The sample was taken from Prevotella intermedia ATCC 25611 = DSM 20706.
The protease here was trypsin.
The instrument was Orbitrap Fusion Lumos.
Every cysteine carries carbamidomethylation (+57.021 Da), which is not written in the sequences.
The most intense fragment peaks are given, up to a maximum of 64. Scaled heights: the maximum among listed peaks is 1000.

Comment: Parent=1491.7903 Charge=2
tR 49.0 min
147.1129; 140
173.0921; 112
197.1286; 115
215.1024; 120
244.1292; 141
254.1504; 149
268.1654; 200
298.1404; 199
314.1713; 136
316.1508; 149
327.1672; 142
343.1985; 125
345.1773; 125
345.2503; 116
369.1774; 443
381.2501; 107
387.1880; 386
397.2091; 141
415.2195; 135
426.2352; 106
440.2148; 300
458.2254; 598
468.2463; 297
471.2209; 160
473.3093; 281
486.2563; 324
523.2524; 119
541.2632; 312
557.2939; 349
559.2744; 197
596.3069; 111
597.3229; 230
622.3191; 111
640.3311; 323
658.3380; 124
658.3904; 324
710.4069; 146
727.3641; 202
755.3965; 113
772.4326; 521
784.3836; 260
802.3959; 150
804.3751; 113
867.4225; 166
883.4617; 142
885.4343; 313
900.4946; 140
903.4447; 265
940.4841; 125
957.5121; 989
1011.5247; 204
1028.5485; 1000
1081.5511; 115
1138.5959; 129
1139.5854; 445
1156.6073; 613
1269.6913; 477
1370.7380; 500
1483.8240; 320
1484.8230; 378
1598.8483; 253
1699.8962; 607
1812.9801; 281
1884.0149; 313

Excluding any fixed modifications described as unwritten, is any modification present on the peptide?
Nope.

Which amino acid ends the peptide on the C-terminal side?
That is lysine (K).

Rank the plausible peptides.
VDVTAATSGTPVAITDLTLQAGQNGQQVVK
Estimated probability: 0.99
Runners-up: none

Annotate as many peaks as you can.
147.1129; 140 y1
173.0921; 112 TA internal
197.1286; 115 PV internal
215.1024; 120 b2
244.1292; 141 TAA internal
254.1504; 149 none
268.1654; 200 PVA internal
298.1404; 199 DVT-H2O internal
314.1713; 136 b3
316.1508; 149 DVT internal
327.1672; 142 none
343.1985; 125 TLQ internal
345.1773; 125 TAAT internal
345.2503; 116 y3
369.1774; 443 none
381.2501; 107 PVAI internal
387.1880; 386 DVTA internal
397.2091; 141 b4-H2O
415.2195; 135 b4
426.2352; 106 none
440.2148; 300 none
458.2254; 598 none
468.2463; 297 b5-H2O
471.2209; 160 none
473.3093; 281 y4
486.2563; 324 b5
523.2524; 119 none
541.2632; 312 none
557.2939; 349 b6
559.2744; 197 none
596.3069; 111 none
597.3229; 230 PVAITD internal
622.3191; 111 none
640.3311; 323 b7-H2O
658.3380; 124 b7
658.3904; 324 y6
710.4069; 146 none
727.3641; 202 b8-H2O
755.3965; 113 none
772.4326; 521 y7
784.3836; 260 b9-H2O
802.3959; 150 b9
804.3751; 113 none
867.4225; 166 none
883.4617; 142 y8-NH3
885.4343; 313 b10-H2O
900.4946; 140 y8
903.4447; 265 b10
940.4841; 125 y9-NH3
957.5121; 989 y9
1011.5247; 204 y10-NH3
1028.5485; 1000 y10
1081.5511; 115 b12-H2O
1138.5959; 129 none
1139.5854; 445 y11-NH3
1156.6073; 613 y11
1269.6913; 477 y12
1370.7380; 500 y13
1483.8240; 320 y14
1484.8230; 378 y14 13C
1598.8483; 253 y15
1699.8962; 607 y16
1812.9801; 281 y17
1884.0149; 313 y18

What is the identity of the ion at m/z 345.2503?
Ion: y3. m/z: 345.2503. Corresponds to the last 3 residues (VVK), charge 1+.

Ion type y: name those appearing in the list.
y1, y3, y4, y6, y7, y8, y9, y10, y11, y12, y13, y14, y15, y16, y17 and y18.

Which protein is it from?
Adhesin (CUB97_09150, A0A2M8MB51), residues 190 to 219 (shared; other genes: 9).